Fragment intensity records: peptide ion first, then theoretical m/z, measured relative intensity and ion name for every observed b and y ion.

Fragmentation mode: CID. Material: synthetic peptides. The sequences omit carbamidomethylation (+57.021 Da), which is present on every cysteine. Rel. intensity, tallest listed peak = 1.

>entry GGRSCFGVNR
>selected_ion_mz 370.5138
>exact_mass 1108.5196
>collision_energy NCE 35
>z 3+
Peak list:
(115.0502 0.01) b2 | (136.0793 0.01) b3²⁺ | (145.0846 0.01) y2²⁺ | (175.1190 0.06) y1 | (179.5953 0.01) b4²⁺ | (194.6188 0.03) y3²⁺ |
(223.1295 0.08) y4²⁺ | (259.6106 0.13) b5²⁺ | (271.1513 0.02) b3 | (289.1619 0.35) y2 | (296.6637 0.22) y5²⁺ | (333.1448 0.82) b6²⁺ |
(361.6556 0.28) b7²⁺ | (376.6790 0.02) y6²⁺ | (388.2303 0.33) y3 | (411.1898 0.24) b8²⁺ | (420.1951 0.01) y7²⁺ | (445.2518 1.00) y4 |
(468.2112 0.02) b9²⁺ | (498.2456 0.02) y8²⁺ | (518.2140 0.10) b5 | (526.7563 0.01) y9²⁺ | (592.3202 0.10) y5 | (665.2824 0.06) b6 |
(722.3039 0.03) b7 | (752.3508 0.01) y6 | (821.3723 0.01) b8
END

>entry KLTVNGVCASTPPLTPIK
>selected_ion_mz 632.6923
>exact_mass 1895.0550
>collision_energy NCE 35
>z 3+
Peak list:
(242.1863 0.01) b2 | (260.1969 0.01) y2 | (286.1943 0.01) y5²⁺ | (307.1870 0.01) b6²⁺ | (334.7207 0.01) y6²⁺ | (343.2340 0.02) b3 |
(357.2496 0.07) y3 | (383.2471 0.54) y7²⁺ | (433.7709 0.07) y8²⁺ | (436.7366 0.03) b8²⁺ | (442.3024 0.02) b4 | (458.2973 0.05) y4 |
(472.2551 0.06) b9²⁺ | (477.2870 0.03) y9²⁺ | (512.8055 0.03) y10²⁺ | (515.7711 0.08) b10²⁺ | (556.3453 0.02) b5 | (566.2950 0.27) b11²⁺ |
(571.3813 0.02) y5 | (592.8208 0.06) y11²⁺ | (613.3668 0.11) b6 | (642.3550 0.01) y12²⁺ | (663.3477 0.02) b13²⁺ | (668.4341 0.10) y6 |
(712.4352 0.09) b7 | (719.8898 0.05) b14²⁺ | (765.4869 1.00) y7 | (770.4136 0.13) b15²⁺ | (777.4214 0.05) y15²⁺ | (818.9400 0.05) b16²⁺ |
(827.9453 0.05) y16²⁺ | (866.5346 0.12) y8 | (872.4658 0.03) b8 | (875.4820 0.08) b17²⁺ | (884.4873 0.02) y17²⁺ | (943.5030 0.04) b9 |
(953.5666 0.05) y9 | (1024.6038 0.02) y10 | (1030.5350 0.04) b10 | (1131.5826 0.14) b11 | (1184.6344 0.01) y11 | (1283.7028 0.01) y12 |
(1325.6882 0.01) b13 | (1553.8356 0.01) y15
END

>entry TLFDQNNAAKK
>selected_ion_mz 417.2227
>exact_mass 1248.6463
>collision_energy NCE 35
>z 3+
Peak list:
(138.1075 0.01) y2²⁺ | (147.1128 0.02) y1 | (209.1446 0.01) y4²⁺ | (215.1390 1.00) b2 | (266.1661 0.01) y5²⁺ | (275.2078 0.01) y2 |
(323.1876 0.01) y6²⁺ | (346.2449 0.07) y3 | (362.2074 0.04) b3 | (387.2169 0.27) y7²⁺ | (417.2820 0.01) y4 | (444.7303 0.20) y8²⁺ |
(477.2344 0.04) b4 | (531.3250 0.01) y5 | (552.2776 0.01) b10²⁺ | (574.8066 0.35) y10²⁺ | (605.2930 0.01) b5 | (645.3679 0.01) y6 |
(719.3359 0.01) b6 | (773.4265 0.01) y7 | (833.3788 0.01) b7 | (975.4531 0.01) b9
END

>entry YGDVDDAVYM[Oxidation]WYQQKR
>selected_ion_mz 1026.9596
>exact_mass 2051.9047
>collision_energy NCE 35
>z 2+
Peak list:
(303.2139 0.02) y2 | (336.1190 0.07) b3 | (431.2725 0.10) y3 | (435.1874 0.03) b4 | (550.2144 0.14) b5 | (559.3311 0.20) y4 |
(609.7899 0.03) y8²⁺ | (659.3240 0.02) y9²⁺ | (665.2413 0.19) b6 | (694.8427 0.18) y10²⁺ | (722.3944 0.39) y5 | (736.2784 0.11) b7 |
(752.3561 0.46) y11²⁺ | (809.8696 0.20) y12²⁺ | (835.3469 0.21) b8 | (859.4037 0.78) y13²⁺ | (908.4737 0.58) y6 | (916.9172 0.20) y14²⁺ |
(939.9038 0.01) b15²⁺ | (945.4280 0.10) y15²⁺ | (998.4102 0.11) b9 | (1055.5092 0.31) y7 | (1145.4456 0.05) b10 | (1218.5724 1.00) y8 |
(1317.6409 0.26) y9 | (1331.5249 0.05) b11 | (1388.6780 0.49) y10 | (1494.5883 0.05) b12 | (1503.7050 0.17) y11 | (1618.7318 0.07) y12 |
(1622.6467 0.03) b13 | (1717.8003 0.01) y13 | (1750.7053 0.04) b14 | (1832.8273 0.01) y14 | (1878.8003 0.07) b15 | (1889.8486 0.01) y15
END